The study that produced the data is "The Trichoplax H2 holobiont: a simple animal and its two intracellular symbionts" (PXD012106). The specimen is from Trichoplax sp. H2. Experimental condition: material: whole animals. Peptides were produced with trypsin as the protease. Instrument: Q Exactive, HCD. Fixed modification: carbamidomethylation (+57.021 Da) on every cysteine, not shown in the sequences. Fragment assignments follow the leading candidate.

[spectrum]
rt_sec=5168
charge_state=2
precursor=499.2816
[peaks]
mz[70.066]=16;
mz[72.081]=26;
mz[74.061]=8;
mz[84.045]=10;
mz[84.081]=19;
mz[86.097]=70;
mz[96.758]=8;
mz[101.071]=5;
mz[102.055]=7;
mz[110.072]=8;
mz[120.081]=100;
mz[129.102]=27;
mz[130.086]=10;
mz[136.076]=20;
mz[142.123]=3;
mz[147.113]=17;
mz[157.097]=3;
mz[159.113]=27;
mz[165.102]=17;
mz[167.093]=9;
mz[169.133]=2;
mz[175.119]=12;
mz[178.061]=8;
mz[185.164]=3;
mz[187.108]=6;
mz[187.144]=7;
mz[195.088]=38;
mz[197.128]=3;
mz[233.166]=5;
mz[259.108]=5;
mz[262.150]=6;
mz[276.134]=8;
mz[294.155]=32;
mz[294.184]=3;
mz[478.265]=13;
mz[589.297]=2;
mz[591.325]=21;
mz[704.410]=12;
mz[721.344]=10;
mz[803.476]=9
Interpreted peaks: 175.119 [y1]; 591.325 [y5]; 704.410 [y6]; 803.476 [y7]; 195.088 [b2]; 294.155 [b3]; 167.093 [a2]; 70.066 [immonium P]; 72.081 [immonium V]; 74.061 [immonium T]; 86.097 [immonium L/I]; 110.072 [immonium H]; 120.081 [immonium F]
Call: GHVIPTAFR, high, 98%
Modified residues: none | Chemical formula: C46H72N14O11 | Mass error: -1.9 ppm | Share of listed intensity explained: 59% | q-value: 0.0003 | Observed mass: 996.549 Da